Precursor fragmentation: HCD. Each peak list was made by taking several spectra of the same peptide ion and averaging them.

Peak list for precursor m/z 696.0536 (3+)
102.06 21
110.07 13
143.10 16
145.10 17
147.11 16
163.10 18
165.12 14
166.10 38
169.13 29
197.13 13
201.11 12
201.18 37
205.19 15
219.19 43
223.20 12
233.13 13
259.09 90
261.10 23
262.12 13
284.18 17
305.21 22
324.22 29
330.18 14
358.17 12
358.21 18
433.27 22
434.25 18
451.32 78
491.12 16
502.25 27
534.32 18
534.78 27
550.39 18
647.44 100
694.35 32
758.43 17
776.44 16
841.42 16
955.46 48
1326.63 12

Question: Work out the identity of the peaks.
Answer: 451.32 (y1) | 550.39 (y2) | 647.44 (y3) | 324.22 (y3++) | 433.27 (b2) | 534.32 (b3) | 694.35 (b4) | 841.42 (b5) | 955.46 (b6) | 1326.63 (b9) | 102.06 (imm. E) | 305.21 (cleaved tag)

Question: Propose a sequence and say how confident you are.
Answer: [+304.2054]-GATC[+57.0215]FNLEELPVK[+304.2054], probability 99%